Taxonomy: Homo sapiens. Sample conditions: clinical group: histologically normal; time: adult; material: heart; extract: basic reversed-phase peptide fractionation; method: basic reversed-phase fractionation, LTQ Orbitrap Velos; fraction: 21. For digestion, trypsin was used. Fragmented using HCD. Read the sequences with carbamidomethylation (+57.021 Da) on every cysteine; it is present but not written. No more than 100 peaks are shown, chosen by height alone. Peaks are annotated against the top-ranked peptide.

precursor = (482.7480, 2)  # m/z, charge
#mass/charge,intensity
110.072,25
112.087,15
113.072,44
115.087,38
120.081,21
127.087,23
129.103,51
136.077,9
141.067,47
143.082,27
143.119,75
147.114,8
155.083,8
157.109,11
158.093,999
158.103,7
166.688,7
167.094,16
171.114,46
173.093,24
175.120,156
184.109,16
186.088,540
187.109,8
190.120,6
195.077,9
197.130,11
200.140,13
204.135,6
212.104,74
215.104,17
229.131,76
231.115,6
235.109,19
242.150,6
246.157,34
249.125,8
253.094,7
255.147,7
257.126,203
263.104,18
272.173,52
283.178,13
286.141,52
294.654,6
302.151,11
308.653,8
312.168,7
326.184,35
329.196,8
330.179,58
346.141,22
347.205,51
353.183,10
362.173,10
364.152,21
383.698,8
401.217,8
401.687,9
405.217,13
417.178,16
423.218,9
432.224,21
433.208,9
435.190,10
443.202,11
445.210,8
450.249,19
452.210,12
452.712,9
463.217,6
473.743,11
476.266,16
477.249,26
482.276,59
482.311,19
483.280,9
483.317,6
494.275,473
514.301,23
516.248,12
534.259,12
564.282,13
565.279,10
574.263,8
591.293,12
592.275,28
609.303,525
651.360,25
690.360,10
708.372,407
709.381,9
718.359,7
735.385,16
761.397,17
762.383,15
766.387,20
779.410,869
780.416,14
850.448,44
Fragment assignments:
175.120	y1 +R
246.157	y2 +A
347.205	y3 +T
494.275	y4 +F
609.303	y5 +D
708.372	y6 +V
779.410	y7 +A
850.448	y8 +A
186.088	b2 +(carb)-AA
257.126	b3 +A
157.109	y1-H2O
329.196	y3-H2O
330.179	y3-NH3
476.266	y4-H2O
477.249	y4-NH3
591.293	y5-H2O
592.275	y5-NH3
690.360	y6-H2O
761.397	y7-H2O
762.383	y7-NH3
158.093	a2
229.131	a3
473.743	precursor-H2O²⁺
115.087	internal AA-CO
143.082	internal AA
143.119	internal AV-CO
155.083	internal TA-H2O
171.114	internal AV
173.093	internal TA
187.109	internal VD-CO
215.104	internal VD
231.115	internal FT-H2O
235.109	internal DF-CO
242.150	internal AAV
249.125	internal FT
263.104	internal DF
286.141	internal AVD
346.141	internal DFT-H2O
362.173	internal VDF
364.152	internal DFT
433.208	internal AVDF
435.190	internal DFTA
112.087	R-NH3 immonium
120.081	F immonium
709.381	y6 isotope
780.416	y7 isotope
Hits: {"(carb)-AAAVDFTAR": "99%"}
Modifications: carbamylation on the N-terminus
Chemical formula: C41H65N13O14
Precursor error: +4.2 ppm
Cleavages seen: 8 of 8
Protein: Ankyrin-3 (ANK3, Q12955)
Location: 258-266
Species: Homo sapiens
Neutral mass: 963.481 Da
Residues whose order the peaks leave open: none